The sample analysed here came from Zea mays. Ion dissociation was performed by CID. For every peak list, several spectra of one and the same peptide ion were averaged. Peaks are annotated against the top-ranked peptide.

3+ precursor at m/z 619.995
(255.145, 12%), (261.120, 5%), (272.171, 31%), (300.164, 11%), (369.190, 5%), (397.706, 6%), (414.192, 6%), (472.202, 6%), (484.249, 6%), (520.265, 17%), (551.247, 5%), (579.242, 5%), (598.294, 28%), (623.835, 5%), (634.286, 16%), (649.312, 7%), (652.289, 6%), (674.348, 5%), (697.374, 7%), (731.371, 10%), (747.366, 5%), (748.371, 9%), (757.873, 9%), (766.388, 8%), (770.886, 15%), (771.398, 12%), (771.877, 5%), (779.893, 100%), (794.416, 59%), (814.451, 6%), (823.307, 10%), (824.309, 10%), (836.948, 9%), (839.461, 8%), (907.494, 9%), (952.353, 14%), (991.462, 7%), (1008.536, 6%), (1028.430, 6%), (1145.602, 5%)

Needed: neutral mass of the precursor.
Using (m/z − 1.00728) × 3, the mass is 1856.963 Da.

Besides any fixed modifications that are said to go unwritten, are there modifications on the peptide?
Nope.

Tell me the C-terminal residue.
Arginine (R)

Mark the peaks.
779.893 (y14(2+)) | 794.416 (y7) | 272.171 (a2) | 598.294 (y5) | 520.265 (y14(3+)) | 770.886 (y14-H2O(2+)) | 771.398 (y14-NH3(2+)) | 300.164 (b2) | 731.371 (y13(2+)) | 907.494 (y8) | 697.374 (y6) | 484.249 (y4) | 652.289 (internal-PNTTHT) | 414.192 (internal-PNTT) | 1008.536 (y9) | 397.706 (y7(2+)) | 623.835 (y11(2+)) | 1145.602 (y10) | 674.348 (y12(2+)) | 551.247 (internal-PNTTH)

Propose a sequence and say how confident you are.
WLPNTTHTLPVNATHR
Confidence: very high, 99%